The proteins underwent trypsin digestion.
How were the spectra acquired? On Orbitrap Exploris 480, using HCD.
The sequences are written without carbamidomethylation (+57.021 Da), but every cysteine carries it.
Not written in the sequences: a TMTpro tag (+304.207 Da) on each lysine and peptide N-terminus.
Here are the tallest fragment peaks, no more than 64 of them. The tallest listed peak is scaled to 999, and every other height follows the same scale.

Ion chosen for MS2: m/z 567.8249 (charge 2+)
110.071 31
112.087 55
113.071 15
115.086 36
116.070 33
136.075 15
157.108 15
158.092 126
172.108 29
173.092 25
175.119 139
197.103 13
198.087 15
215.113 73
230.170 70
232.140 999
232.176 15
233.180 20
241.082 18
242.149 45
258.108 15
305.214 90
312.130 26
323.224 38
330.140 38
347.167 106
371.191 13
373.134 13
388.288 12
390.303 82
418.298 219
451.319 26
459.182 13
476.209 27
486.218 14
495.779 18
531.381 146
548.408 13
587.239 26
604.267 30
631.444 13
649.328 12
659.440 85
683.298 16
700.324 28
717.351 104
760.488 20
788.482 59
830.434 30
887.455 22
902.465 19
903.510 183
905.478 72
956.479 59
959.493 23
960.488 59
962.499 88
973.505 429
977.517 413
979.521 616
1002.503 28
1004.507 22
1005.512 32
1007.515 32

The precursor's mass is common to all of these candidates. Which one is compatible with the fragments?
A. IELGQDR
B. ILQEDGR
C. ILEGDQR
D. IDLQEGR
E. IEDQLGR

ILQEDGR, option B. Per candidate, the matched b and y ions number 3 for A, 11 for B, 5 for C, 5 for D and 5 for E.

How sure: 99%
Annotated peaks:
y1: 175.12
y2: 232.14
y3: 347.17
y4: 476.21
y5: 604.27
y6: 717.35
b1: 418.30
b2: 531.38
b3: 659.44
b4: 788.48
b5: 903.51
y1-H2O: 157.11
y1-NH3: 158.09
y2-NH3: 215.11
y3-NH3: 330.14
y4-NH3: 459.18
y5-NH3: 587.24
y6-NH3: 700.32
a1: 390.30
a3: 631.44
a4: 760.49
int. LQ: 242.15
int. QE: 258.11
int. LQE: 371.19
int. QED: 373.13
int. LQED: 486.22
imm R-NH3: 112.09
tag ion: 305.21